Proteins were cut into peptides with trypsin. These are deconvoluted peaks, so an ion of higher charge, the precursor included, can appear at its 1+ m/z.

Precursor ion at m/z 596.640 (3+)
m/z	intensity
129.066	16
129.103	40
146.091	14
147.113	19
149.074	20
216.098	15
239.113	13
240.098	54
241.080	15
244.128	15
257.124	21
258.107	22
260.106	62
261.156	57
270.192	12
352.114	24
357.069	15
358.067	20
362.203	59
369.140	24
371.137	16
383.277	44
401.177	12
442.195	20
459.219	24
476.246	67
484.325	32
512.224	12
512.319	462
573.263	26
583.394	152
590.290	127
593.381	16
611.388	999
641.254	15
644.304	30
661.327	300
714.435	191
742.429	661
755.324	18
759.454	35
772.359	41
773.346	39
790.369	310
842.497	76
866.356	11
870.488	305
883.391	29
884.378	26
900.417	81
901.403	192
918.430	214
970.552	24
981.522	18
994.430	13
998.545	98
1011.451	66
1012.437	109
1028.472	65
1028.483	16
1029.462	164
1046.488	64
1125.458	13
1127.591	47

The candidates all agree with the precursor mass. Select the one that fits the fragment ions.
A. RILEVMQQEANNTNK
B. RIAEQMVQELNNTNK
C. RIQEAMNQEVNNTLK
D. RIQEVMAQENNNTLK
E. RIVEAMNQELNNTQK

(A)
For the b and y ions, the match counts are 17 for A, 6 for B, 2 for C, 2 for D and 2 for E.

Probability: 0.99
Assignments: 129.103 -> y1-H2O, 147.113 -> y1, 216.098 -> int NT, 240.098 -> int QE-H2O, 244.128 -> y2-NH3, 257.124 -> int QQ, 258.107 -> int QE, 260.106 -> int MQ, 261.156 -> y2, 270.192 -> b2, 362.203 -> y3, 383.277 -> b3, 401.177 -> int ANNT, 459.219 -> y4-NH3, 476.246 -> y4, 484.325 -> a4, 512.319 -> b4, 573.263 -> y5-NH3, 583.394 -> a5, 590.290 -> y5, 593.381 -> b5-H2O, 611.388 -> b5, 644.304 -> y6-NH3, 661.327 -> y6, 714.435 -> a6, 742.429 -> b6, 772.359 -> y7-H2O, 773.346 -> y7-NH3, 790.369 -> y7, 842.497 -> a7, 870.488 -> b7, 900.417 -> y8-H2O, 901.403 -> y8-NH3, 918.430 -> y8, 970.552 -> a8, 981.522 -> b8-NH3, 998.545 -> b8, 1028.472 -> y9-H2O, 1029.462 -> y9-NH3, 1046.488 -> y9, 1127.591 -> b9